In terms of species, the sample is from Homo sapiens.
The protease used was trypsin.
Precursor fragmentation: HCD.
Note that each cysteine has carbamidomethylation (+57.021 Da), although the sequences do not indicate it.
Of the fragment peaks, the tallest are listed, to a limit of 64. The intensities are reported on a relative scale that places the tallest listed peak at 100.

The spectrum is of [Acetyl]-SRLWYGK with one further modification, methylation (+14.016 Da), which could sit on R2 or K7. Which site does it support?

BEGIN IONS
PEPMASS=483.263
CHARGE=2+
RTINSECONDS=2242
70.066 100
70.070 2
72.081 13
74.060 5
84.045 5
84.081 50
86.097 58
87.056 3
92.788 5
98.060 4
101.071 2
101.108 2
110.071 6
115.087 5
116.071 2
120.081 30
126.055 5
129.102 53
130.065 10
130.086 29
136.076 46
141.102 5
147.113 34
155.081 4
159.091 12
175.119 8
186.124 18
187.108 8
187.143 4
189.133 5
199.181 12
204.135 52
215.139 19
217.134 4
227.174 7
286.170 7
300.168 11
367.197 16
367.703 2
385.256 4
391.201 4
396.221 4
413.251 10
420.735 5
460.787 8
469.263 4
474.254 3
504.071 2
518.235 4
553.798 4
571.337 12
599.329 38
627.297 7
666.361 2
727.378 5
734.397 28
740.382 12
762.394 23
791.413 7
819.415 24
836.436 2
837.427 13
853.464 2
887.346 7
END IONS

R2 accounts for y1 at 147.113, y2 at 204.135 and b4 at 599.329, which K7 cannot do. R2 is the modified position, so the peptide reads [Acetyl]-SR[Methyl]LWYGK.

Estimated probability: 0.98
Assigned peaks:
mz,ion
84.081,imm. K-NH3
86.097,imm. L/I
101.108,imm. K
129.102,y1-H2O
130.086,y1-NH3
136.076,imm. Y
147.113,y1
159.091,imm. W
186.124,y2-H2O
187.108,y2-NH3
204.135,y2
300.168,b2
367.197,y3
385.256,a3
396.221,b3-NH3
413.251,b3
474.254,parent-H2O^2
571.337,a4
599.329,b4
666.361,y5
734.397,a5
762.394,b5
819.415,b6